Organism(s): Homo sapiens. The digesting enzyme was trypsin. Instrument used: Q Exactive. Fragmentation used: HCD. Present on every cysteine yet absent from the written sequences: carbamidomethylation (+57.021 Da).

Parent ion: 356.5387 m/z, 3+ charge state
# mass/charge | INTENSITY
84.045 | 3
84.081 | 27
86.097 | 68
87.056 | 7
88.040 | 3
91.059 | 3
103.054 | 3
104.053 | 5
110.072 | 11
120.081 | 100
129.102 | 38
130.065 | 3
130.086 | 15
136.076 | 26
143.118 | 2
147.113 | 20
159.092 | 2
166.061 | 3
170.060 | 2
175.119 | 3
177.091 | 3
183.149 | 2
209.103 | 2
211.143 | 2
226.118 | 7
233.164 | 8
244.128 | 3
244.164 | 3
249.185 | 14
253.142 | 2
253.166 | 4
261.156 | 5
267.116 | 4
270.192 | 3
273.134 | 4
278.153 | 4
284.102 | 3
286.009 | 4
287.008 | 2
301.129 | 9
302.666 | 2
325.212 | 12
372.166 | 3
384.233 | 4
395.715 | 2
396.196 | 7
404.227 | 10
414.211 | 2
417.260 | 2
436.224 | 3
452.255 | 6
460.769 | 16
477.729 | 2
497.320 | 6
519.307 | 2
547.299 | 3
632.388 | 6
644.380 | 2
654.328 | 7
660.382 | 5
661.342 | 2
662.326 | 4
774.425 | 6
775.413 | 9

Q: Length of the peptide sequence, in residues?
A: 8 residues.

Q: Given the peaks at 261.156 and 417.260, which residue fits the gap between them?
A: The residue matching the gap of 156.104 is arginine (R), residue mass 156.101.

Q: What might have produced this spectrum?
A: FIRLNYNK (very strong, 99%)

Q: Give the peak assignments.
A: immonium K-NH3 84.081, immonium L/I 86.097, immonium N 87.056, immonium F 120.081, y1-H2O 129.102, y1-NH3 130.086, immonium Y 136.076, y1 147.113, a2 233.164, y2-NH3 244.128, b2 261.156, internal-IR 270.192, internal-RLN 384.233, b6-NH3²⁺ 395.715, b6²⁺ 404.227, b3 417.260, y7-NH3²⁺ 452.255, y7²⁺ 460.769, internal-IRLN 497.320, internal-RLNY 547.299, b5 644.380

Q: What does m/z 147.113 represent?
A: m/z 147.113, ion y1, the last residue (K), charge 1+.